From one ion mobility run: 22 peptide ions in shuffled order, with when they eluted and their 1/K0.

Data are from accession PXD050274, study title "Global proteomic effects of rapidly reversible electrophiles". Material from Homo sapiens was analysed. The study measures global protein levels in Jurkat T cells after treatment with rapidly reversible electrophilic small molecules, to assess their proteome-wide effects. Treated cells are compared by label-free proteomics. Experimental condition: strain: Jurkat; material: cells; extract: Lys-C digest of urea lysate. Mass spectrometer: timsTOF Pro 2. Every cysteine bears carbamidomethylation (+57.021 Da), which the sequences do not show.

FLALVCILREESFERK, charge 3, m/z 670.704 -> 1/K0 0.927, RT 41.1 min
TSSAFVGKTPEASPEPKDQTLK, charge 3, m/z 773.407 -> 1/K0 1.035, RT 21.9 min
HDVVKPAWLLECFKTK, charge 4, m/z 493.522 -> 1/K0 0.798, RT 34.6 min
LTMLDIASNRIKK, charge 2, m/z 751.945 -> 1/K0 1.063, RT 29.6 min
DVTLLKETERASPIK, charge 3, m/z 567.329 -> 1/K0 0.857, RT 29.1 min
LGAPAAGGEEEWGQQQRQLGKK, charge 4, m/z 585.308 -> 1/K0 0.870, RT 23.5 min
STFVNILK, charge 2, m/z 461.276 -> 1/K0 0.788, RT 33.0 min
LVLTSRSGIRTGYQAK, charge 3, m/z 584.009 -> 1/K0 0.910, RT 21.8 min
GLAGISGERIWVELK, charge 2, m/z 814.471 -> 1/K0 1.134, RT 37.6 min
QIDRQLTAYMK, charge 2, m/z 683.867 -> 1/K0 0.997, RT 26.5 min
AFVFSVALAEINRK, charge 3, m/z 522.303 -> 1/K0 0.850, RT 41.2 min
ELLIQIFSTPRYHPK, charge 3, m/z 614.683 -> 1/K0 0.848, RT 37.5 min
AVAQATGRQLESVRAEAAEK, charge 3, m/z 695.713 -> 1/K0 0.975, RT 22.1 min
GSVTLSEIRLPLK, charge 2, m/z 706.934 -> 1/K0 1.054, RT 35.6 min
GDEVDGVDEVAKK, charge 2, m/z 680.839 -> 1/K0 0.982, RT 19.9 min
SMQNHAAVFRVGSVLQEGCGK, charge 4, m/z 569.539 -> 1/K0 0.889, RT 28.7 min
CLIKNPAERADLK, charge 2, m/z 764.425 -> 1/K0 1.037, RT 21.7 min
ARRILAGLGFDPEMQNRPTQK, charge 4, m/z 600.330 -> 1/K0 0.916, RT 28.1 min
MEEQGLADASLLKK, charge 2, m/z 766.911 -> 1/K0 1.078, RT 27.8 min
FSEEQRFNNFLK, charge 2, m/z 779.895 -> 1/K0 1.050, RT 30.3 min
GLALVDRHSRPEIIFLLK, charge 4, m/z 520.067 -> 1/K0 0.871, RT 37.0 min
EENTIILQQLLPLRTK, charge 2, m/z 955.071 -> 1/K0 1.184, RT 42.0 min